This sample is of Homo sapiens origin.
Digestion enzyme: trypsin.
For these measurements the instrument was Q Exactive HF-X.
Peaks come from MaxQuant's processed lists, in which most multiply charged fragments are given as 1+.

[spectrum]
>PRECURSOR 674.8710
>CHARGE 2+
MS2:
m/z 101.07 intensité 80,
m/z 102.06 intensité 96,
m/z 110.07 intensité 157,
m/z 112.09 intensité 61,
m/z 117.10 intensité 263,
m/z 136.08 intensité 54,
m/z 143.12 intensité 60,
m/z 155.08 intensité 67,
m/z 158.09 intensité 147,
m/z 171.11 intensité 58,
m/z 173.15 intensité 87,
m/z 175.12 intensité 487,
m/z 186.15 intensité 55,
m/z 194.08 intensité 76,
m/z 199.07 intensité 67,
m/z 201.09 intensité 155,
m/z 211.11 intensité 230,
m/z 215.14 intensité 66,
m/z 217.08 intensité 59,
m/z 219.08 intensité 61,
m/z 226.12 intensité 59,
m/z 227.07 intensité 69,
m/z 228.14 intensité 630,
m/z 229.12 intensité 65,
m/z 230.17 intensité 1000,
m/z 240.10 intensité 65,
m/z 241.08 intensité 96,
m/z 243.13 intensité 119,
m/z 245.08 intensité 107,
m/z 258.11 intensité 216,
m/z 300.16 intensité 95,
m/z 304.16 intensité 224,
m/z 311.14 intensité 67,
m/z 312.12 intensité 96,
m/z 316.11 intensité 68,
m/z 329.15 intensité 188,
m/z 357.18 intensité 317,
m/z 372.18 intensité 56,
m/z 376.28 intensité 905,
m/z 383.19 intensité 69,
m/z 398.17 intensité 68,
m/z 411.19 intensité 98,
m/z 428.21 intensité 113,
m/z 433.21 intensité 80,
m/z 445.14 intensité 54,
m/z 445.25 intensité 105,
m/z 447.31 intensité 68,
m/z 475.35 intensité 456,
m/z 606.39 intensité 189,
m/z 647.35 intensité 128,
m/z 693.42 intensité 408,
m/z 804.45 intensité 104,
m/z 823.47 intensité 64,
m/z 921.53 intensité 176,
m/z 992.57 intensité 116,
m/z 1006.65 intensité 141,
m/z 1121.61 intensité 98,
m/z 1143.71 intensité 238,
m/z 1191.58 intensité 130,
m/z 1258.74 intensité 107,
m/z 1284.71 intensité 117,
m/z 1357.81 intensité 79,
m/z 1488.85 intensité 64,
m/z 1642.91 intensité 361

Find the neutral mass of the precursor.
Result 1347.727 Da; calc: (m/z − 1.00728) × 2.

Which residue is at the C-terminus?
Lysine (K)

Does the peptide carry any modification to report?
Yes, namely a TMT 6/10/11-plex tag on K10.

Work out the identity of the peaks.
376.28	y1
475.35	y2
606.39	y3
693.42	y4
921.53	y6
992.57	y7
1121.61	y8
228.14	b2
357.18	b3
428.21	b4
804.45	y5-H2O
211.11	b2-NH3
411.19	b4-NH3
300.16	EAV internal
311.14	QEA-H2O internal
329.15	QEA internal
101.07	imm Q
102.06	imm E
230.17	intact tag

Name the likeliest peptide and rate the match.
VQEAVESMVK[TMT6plex]
Reliability: very high

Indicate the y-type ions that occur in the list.
y1, y2, y3, y4, y6, y7 and y8.